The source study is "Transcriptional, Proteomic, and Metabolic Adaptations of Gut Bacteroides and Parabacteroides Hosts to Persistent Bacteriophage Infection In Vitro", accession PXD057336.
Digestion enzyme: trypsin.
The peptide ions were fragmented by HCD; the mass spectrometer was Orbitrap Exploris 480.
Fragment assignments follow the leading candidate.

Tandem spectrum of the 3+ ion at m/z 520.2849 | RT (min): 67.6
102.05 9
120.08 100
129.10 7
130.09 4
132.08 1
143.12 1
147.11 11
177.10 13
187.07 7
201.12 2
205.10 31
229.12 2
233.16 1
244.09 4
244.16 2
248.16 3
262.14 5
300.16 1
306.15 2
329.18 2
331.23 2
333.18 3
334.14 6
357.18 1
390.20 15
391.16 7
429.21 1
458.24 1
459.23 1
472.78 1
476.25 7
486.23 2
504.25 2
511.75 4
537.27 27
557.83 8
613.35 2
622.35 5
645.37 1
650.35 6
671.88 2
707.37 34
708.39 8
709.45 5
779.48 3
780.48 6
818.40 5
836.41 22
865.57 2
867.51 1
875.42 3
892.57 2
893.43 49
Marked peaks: a1 at 102.05 | y1-H2O at 129.10 | y1-NH3 at 130.09 | y1 at 147.11 | y2 at 248.16 | y8++ at 472.78 | y10++ at 557.83 | y11-H2O++ at 613.35 | y11++ at 622.35 | y12++ at 671.88
Suggested sequence: ESVEGLVNRVVETK (prob. 90%)
PTMs: none
Molecular formula: C66H115N19O24
Theoretical neutral mass: 1557.8362 Da
Explained intensity: 11%
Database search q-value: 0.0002
Probable co-eluting peptide: FGEGIFGADK [z=2] - b2 at 205.10 | y2 at 262.14 | y3 at 333.18 | b3 at 334.14 | y4 at 390.20 | b4 at 391.16 | b5 at 504.25 | y5 at 537.27 | y6 at 650.35 | y7 at 707.37 | y8 at 836.41 | y9 at 893.43